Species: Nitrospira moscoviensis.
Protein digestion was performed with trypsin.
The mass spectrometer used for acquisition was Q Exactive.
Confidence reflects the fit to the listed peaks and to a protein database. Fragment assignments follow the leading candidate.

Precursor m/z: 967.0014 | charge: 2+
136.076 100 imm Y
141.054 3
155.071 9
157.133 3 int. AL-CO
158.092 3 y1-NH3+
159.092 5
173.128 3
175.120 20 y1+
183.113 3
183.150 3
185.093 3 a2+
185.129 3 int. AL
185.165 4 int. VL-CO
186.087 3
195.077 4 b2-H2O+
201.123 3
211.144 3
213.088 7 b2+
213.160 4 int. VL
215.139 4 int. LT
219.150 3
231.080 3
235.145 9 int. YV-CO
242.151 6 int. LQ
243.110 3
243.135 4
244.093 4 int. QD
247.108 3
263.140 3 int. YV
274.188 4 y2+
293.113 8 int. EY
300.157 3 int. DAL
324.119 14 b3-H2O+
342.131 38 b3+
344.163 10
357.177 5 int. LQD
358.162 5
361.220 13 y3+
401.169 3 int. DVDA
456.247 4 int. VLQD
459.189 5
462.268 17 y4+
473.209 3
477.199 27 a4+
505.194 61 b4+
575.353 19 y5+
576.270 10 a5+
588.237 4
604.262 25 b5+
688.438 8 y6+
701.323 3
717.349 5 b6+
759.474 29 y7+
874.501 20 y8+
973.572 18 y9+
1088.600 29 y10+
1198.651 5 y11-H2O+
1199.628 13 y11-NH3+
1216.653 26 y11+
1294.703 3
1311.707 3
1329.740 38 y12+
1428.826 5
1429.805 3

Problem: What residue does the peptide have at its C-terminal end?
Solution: That is arginine (R).

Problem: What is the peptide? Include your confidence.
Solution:
1. (pyro)-QTEYVLQDVDALLTSVR, near certain

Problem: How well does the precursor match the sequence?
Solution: Theory gives m/z 966.9993; the error is then +2.2 ppm.

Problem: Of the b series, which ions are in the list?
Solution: b2, b3, b4, b5 and b6.